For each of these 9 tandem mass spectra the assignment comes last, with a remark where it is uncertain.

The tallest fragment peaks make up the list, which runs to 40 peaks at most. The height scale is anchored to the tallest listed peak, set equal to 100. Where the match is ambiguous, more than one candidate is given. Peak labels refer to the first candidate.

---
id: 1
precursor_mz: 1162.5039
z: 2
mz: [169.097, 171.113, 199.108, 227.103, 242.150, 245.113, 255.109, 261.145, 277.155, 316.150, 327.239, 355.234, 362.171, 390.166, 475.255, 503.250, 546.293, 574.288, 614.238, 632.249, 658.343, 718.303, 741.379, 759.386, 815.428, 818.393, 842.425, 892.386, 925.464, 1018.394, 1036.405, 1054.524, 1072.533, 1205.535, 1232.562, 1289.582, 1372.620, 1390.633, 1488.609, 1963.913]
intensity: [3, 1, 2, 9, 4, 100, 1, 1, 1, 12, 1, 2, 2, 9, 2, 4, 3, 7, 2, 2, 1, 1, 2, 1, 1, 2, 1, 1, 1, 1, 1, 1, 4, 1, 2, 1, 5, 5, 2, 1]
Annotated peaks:
245.11 → y2
316.15 → y3
390.17 → internal PEY
227.10 → y2-H2O
574.29 → y5-H2O
242.15 → b3
503.25 → internal PEYL
169.10 → internal AP
818.39 → y7
1488.61 → b14-H2O
741.38 → b8-H2O
355.23 → b4
759.39 → b8
277.16 → internal YL
171.11 → b2
327.24 → a4
658.34 → b7
842.43 → b9-H2O
Possible identities:
#1 GIAISDTTTTFC[Carbamidomethyl]GT[Phospho]PEYLAPE - low
#2 GIAISDTTTT[Phospho]FC[Carbamidomethyl]GTPEYLAPE - very low
#3 GIAISDTTT[Phospho]TFC[Carbamidomethyl]GTPEYLAPE - very low
Positional isomers that this scan does not fully resolve.
Measured neutral mass: 2322.993 Da

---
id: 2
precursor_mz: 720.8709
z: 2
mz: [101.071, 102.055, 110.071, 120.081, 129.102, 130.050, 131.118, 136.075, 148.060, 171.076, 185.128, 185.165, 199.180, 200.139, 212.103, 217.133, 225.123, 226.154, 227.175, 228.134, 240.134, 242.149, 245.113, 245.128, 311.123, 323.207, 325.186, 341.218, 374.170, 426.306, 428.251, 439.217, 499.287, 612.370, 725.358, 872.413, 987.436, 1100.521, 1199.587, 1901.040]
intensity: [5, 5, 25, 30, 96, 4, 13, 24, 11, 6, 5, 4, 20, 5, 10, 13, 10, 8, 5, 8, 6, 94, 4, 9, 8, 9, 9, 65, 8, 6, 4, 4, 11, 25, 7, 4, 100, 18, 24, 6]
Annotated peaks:
987.44 → y8
242.15 → b2
341.22 → b3
1199.59 → y10
1100.52 → y9
225.12 → b2-NH3
323.21 → b3-H2O
228.13 → internal QV
725.36 → internal PLQRDD
200.14 → internal QV-CO
102.06 → imm. E
101.07 → imm. Q
Possible identities:
#1 IQVIPLQRDDED - fairly high
PTMs: none
Formula: C61H101N17O23
Calculated monoisotopic mass: 1439.7256 Da
Mass error: +1.1 ppm
Intensity explained: 48%
Measured neutral mass: 1439.727 Da

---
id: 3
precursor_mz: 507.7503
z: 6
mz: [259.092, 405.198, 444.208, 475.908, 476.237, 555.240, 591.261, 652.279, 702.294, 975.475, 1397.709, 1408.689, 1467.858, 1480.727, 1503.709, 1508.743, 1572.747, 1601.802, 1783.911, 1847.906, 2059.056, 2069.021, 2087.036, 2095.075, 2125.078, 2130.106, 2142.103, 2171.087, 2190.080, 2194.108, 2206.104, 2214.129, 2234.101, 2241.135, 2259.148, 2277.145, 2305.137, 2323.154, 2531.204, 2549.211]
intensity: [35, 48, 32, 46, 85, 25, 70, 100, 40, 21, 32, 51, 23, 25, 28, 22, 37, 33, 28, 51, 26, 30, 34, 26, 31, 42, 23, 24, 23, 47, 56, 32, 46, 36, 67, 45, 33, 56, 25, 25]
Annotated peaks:
652.28 → b5
476.24 → y4
591.26 → y5
2259.15 → b18-CH4SO
2323.15 → b18
1408.69 → b11-NH3
1847.91 → b14
405.20 → y3
2194.11 → b17
2234.10 → y18
475.91 → b11+++
2130.11 → b17-CH4SO
702.29 → y6-NH3
1572.75 → b12
259.09 → y2-H2O
2305.14 → b18-H2O
444.21 → internal DAKE
1783.91 → b14-CH4SO
2549.21 → b20-NH3
1508.74 → b12-CH4SO
Possible identities:
#1 HNERDRRIYANM[Oxidation]FKKFAEQDAKEE - fairly high
PTMs: oxidation on M12
Formula: C130H201N41O42S
Calculated monoisotopic mass: 3040.4574 Da
Mass error: +0.3 ppm
Intensity explained: 62%
Measured neutral mass: 3040.458 Da

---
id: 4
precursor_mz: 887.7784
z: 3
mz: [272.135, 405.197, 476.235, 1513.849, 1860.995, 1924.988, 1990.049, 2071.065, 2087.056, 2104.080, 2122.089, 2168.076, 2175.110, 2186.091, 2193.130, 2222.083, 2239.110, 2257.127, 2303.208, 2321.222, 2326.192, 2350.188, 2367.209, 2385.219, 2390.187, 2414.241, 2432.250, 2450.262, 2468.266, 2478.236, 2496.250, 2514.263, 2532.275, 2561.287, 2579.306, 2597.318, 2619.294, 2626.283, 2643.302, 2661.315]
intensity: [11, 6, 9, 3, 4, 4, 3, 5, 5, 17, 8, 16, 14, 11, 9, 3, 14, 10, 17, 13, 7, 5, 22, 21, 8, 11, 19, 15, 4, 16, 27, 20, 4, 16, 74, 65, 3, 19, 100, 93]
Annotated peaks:
2661.32 → precursor
2496.25 → b20-H2O
2367.21 → b19-H2O
2385.22 → b19
2514.26 → b20
2168.08 → b17-H2O
2450.26 → b20-CH4SO
2239.11 → b18-H2O
2321.22 → b19-CH4SO
2186.09 → b17
272.14 → b2
2257.13 → b18
476.24 → y4
2193.13 → b18-CH4SO
2122.09 → b17-CH4SO
2390.19 → y19
2326.19 → y19-CH4SO
405.20 → y3
2071.07 → b16
1924.99 → b15-H2O
Possible identities:
#1 RDRRIYANM[Oxidation]FKKFAEQDAKEE - fairly high
PTMs: oxidation on M9
Formula: C115H181N35O36S
Calculated monoisotopic mass: 2660.3129 Da
Mass error: +0.2 ppm
Intensity explained: 45%
Measured neutral mass: 2660.313 Da

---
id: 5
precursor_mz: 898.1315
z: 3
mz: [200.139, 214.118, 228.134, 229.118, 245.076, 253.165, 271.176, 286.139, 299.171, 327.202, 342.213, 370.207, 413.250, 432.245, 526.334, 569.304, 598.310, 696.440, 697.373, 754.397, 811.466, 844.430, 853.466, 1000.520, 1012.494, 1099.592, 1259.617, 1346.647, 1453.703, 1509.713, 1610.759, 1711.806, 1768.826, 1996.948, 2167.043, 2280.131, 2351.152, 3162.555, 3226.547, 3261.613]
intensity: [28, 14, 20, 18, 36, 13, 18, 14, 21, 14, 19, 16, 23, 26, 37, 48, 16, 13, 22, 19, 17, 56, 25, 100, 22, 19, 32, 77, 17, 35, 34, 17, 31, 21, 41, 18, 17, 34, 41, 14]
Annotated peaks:
1000.52 → y9
1346.65 → y12
844.43 → y7
569.30 → y5
2167.04 → y20
526.33 → b6
1509.71 → y13
1610.76 → y14
1259.62 → y11
1768.83 → y16
200.14 → b2
432.25 → y4
413.25 → b5
1996.95 → y18
1099.59 → y10
342.21 → b4
2280.13 → y21
229.12 → y2-H2O
271.18 → b3
2351.15 → y22
1711.81 → y15
811.47 → b9
327.20 → internal AAAI
214.12 → internal AAA
286.14 → internal GID
696.44 → b8
253.17 → b3-H2O
Possible identities:
#1 AKAAAIGIDLGTTYSC[Carbamidomethyl]VGVFQHGKVE - high
PTMs: carbamidomethylation on C16
Formula: C119H190N32O37S
Calculated monoisotopic mass: 2691.3690 Da
Mass error: +1.3 ppm
Intensity explained: 73%
Measured neutral mass: 2691.373 Da

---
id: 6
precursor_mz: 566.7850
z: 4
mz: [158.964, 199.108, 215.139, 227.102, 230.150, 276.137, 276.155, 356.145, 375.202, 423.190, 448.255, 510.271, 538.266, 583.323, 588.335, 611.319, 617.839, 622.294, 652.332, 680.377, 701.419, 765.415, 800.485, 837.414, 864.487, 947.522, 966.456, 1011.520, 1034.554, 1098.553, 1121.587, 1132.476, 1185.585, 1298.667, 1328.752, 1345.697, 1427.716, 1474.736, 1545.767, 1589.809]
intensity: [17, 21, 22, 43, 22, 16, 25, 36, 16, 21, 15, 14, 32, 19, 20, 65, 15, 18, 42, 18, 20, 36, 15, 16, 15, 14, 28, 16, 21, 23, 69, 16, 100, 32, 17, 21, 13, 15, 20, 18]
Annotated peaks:
1185.59 → y10
1121.59 → y10-CH4SO
611.32 → b5
227.10 → internal PE
652.33 → y5
765.42 → y6
356.15 → internal PEE
1298.67 → y11
966.46 → b8
276.16 → y2
1098.55 → y9
215.14 → internal LT
230.15 → b2
1034.55 → y9-CH4SO
423.19 → y3
199.11 → internal PE-CO
701.42 → y6-CH4SO
588.34 → y5-CH4SO
583.32 → a5
1589.81 → y14-CH4SO
837.41 → b7
276.14 → internal KM[Oxidation]
1011.52 → y8
864.49 → y7
800.49 → y7-CH4SO
448.26 → b4
947.52 → y8-CH4SO
510.27 → internal KAFY
1427.72 → y12
Possible identities:
#1 TKAFYPEEISSM[Oxidation]VLTKM[Oxidation]KE - high
PTMs: oxidation on M12 and oxidation on M17
Formula: C100H162N22O33S2
Calculated monoisotopic mass: 2263.1116 Da
Mass error: -0.3 ppm
Intensity explained: 80%
Measured neutral mass: 2263.111 Da

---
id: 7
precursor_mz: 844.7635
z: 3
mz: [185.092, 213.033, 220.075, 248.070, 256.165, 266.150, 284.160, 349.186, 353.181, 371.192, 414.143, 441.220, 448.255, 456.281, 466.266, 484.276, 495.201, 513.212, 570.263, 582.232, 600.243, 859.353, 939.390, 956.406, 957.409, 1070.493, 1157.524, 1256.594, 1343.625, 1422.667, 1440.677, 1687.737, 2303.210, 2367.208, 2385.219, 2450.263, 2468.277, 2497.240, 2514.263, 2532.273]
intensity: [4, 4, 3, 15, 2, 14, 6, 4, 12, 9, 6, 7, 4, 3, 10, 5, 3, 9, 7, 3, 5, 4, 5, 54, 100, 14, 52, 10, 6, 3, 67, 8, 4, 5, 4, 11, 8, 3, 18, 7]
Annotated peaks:
466.27 → b7++
2532.27 → precursor
284.16 → b4-NH3++
2367.21 → b19-H2O
2385.22 → b19
Possible identities:
#1 RDRRIYANM[Oxidation]FKKFAEQDAKE - low
Measured neutral mass: 2531.269 Da

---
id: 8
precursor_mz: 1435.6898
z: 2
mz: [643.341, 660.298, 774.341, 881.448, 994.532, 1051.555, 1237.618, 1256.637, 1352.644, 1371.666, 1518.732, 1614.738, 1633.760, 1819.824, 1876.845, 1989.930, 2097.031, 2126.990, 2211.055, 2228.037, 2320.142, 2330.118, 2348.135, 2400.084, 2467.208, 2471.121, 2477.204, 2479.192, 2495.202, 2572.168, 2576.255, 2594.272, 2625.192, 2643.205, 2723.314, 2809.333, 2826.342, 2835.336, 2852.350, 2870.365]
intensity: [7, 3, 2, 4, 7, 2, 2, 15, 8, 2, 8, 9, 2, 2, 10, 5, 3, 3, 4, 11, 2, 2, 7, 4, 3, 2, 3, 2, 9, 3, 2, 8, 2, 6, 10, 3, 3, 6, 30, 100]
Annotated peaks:
2870.37 → precursor
1256.64 → y10
2228.04 → y19
2723.31 → b25
1876.85 → y16
1614.74 → b16
2495.20 → b23
2594.27 → b24
1352.64 → b14
1518.73 → y12
643.34 → b7
994.53 → b10
2348.14 → b22
2643.21 → y24
1989.93 → y17
881.45 → b9
2400.08 → y21
2126.99 → y18
2572.17 → y23
2467.21 → a23
660.30 → y5
2477.20 → b23-H2O
2097.03 → b20
1633.76 → y13
2576.26 → b24-H2O
2330.12 → b22-H2O
1819.82 → y15
774.34 → y6
1371.67 → y11
2320.14 → a22
2471.12 → y22
1237.62 → b13
2625.19 → y24-H2O
1051.56 → b11
Possible identities:
#1 VKATAGDTHLGGEDFDNRLVNHFVEE - high
PTMs: none
Formula: C124H188N36O43
Calculated monoisotopic mass: 2869.3631 Da
Mass error: +0.7 ppm
Intensity explained: 85%
Measured neutral mass: 2869.365 Da

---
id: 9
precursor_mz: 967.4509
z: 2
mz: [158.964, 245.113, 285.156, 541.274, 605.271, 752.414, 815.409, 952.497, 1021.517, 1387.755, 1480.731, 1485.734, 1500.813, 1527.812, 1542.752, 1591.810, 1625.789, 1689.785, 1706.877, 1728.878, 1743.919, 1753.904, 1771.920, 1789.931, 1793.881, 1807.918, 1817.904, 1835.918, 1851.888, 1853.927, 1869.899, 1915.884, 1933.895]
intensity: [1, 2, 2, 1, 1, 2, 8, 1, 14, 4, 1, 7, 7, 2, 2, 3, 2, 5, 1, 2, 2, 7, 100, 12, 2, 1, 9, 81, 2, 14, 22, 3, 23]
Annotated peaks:
1933.90 → precursor
1021.52 → b11-H3PO4
815.41 → y7
1485.73 → b14
1689.79 → b16
1387.76 → b14-H3PO4
1591.81 → b16-H3PO4
1625.79 → b16-CH4SO
245.11 → y2
285.16 → b4
1542.75 → b15
605.27 → y5
952.50 → b10
1480.73 → y13-H3PO4
541.27 → y5-CH4SO
Possible identities:
#1 AAAAAPQRSQS[Phospho]PLRGM[Oxidation]PE - fairly high
PTMs: phosphorylation on S11 and oxidation on M16
Formula: C76H129N26O29PS
Calculated monoisotopic mass: 1932.8877 Da
Mass error: -0.2 ppm
Intensity explained: 22%
Measured neutral mass: 1932.887 Da

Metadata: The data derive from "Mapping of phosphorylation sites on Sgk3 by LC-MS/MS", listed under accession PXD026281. Taxonomy: Homo sapiens. The peptides result from digestion with Glu-C. Mass spectrometer: Q Exactive. Fragments with a clear isotope pattern were recalculated as singly charged ions.